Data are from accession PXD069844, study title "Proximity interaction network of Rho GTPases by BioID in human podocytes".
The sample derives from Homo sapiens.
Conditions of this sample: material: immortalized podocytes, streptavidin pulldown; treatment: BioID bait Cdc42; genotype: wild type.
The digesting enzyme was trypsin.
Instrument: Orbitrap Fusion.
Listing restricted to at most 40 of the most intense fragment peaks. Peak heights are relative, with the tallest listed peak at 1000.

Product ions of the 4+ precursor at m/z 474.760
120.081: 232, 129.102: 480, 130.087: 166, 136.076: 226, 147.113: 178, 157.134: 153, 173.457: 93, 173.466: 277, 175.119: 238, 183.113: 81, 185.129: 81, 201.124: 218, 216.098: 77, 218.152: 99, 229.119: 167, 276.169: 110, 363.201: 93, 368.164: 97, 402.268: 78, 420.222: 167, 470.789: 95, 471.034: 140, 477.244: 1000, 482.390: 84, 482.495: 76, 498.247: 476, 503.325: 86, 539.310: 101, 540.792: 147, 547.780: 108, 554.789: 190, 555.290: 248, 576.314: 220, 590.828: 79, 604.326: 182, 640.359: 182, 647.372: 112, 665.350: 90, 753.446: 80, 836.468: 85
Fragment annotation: 175.119 is y1 | 201.124 is a2 | 216.098 is int. SQ | 229.119 is b2 | 276.169 is y2 | 363.201 is y3 | 420.222 is y4 | 477.244 is y5 | 498.247 is b8²⁺ | 554.789 is b9²⁺ | 555.290 is b9²⁺ iso1 | 576.314 is y6 | 604.326 is b10²⁺
Match: LDK[Carboxymethyl]SQIHDIVLVGGSTR
Reliability: 65%
Other candidates: -
Measured neutral mass: 1895.011 Da